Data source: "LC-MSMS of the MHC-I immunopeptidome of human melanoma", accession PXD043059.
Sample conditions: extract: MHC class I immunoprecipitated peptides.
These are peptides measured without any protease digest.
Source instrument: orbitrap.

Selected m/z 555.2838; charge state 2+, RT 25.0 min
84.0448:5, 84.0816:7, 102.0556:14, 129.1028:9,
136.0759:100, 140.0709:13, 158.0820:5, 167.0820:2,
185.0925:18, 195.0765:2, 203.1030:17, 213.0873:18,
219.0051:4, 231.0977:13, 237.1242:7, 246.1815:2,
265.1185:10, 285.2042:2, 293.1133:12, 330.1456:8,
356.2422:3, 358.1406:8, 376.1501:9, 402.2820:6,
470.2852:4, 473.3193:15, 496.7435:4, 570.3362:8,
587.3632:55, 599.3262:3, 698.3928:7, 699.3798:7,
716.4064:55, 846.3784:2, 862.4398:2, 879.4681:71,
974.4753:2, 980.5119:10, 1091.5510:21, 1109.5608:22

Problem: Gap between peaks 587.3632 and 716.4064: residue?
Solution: The gap equals 129.0432 and corresponds to glutamate (E), which has a residue mass of 129.0426.

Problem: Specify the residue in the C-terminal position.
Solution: Valine, V.

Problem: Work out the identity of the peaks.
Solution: 246.1815 y2 +KV, 402.2820 y3 +R, 473.3193 y4 +A, 587.3632 y5 +N, 716.4064 y6 +E, 879.4681 y7 +Y, 980.5119 y8 +T, 231.0977 b2 +ET, 496.7435 b8²⁺, 570.3362 y5-NH3, 698.3928 y6-H2O, 699.3798 y6-NH3, 862.4398 y7-NH3, 213.0873 b2-H2O, 376.1501 b3-H2O, 846.3784 b7-H2O, 974.4753 b8-H2O, 102.0556 a1, 203.1030 a2, 1109.5608 precursor, 237.1242 int(TY-CO), 265.1185 int(TY), 285.2042 int(RK), 293.1133 int(YE), 356.2422 int(ARK), 470.2852 int(NARK), 84.0448 E-H2O immonium, 84.0816 K-NH3 immonium, 136.0759 Y immonium

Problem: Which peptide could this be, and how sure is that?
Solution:
1. ETYENARKV, 99%

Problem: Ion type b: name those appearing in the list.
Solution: b2 and b8.

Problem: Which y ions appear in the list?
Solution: y2, y3, y4, y5, y6, y7 and y8.